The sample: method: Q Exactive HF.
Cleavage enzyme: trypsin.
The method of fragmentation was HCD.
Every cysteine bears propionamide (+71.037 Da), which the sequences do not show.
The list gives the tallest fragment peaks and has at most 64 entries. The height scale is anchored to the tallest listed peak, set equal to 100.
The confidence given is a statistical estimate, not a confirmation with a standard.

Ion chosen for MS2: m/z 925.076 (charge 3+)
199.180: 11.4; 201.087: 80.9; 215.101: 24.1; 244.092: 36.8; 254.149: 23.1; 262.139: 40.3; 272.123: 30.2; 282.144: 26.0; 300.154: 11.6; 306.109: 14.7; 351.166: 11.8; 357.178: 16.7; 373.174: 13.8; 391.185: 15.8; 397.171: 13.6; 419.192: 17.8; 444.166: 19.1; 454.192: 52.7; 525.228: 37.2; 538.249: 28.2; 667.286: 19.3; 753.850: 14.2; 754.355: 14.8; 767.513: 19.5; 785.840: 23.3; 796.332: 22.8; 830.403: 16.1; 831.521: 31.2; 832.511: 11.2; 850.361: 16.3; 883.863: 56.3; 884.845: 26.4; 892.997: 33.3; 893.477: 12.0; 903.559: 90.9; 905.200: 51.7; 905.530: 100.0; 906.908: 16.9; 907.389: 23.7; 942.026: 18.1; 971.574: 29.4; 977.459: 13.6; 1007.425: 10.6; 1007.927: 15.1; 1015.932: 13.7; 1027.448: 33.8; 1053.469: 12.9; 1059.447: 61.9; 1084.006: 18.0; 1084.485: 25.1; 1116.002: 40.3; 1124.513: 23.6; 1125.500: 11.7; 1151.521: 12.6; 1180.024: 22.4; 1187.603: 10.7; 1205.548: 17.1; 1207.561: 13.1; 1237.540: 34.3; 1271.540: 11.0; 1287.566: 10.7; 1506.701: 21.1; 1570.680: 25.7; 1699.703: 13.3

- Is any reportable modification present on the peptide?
  Yes. Modification list: dioxidation on W9 and oxidation on M15.

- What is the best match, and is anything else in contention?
  EAVDGALSW[Dioxidation]LEGNQM[Oxidation]AEKEEFEDK, probable

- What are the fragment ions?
  - y2, 262.139
- y3, 391.185
- y4, 538.249
- y5, 667.286
- y6, 796.332
- y8, 1053.469
- y9, 1124.513
- y10, 1271.540
- y13, 1570.680
- y13(2+), 785.840
- y14, 1699.703
- y14(2+), 850.361
- y15(2+), 906.908
- y16(2+), 1015.932
- y17(2+), 1059.447
- y18(2+), 1116.002
- y19(2+), 1151.521
- y20(2+), 1180.024
- y21(2+), 1237.540
- b2, 201.087
- b3, 300.154
- y3-H2O, 373.174
- y7-NH3, 907.389
- y16-NH3(2+), 1007.425
- y17-CH4SO(2+), 1027.448
- b3-H2O, 282.144
- b4-H2O, 397.171
- b5-H2O, 454.192
- b6-H2O, 525.228
- VD internal, 215.101
- DGA internal, 244.092
- VDG internal, 272.123
- SW[Dioxidation] internal, 306.109
- DGAL internal, 357.178
- LSW[Dioxidation] internal, 419.192
- y16-NH3(2+) M+1, 1007.927

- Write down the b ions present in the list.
  b2 and b3.

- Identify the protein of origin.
  Heat shock protein 70 (PANT1444_LOCUS8544, A0A7S0EID2, Phaeocystis antarctica), residues 73 to 96.

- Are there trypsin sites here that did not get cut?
  1 altogether: after K18.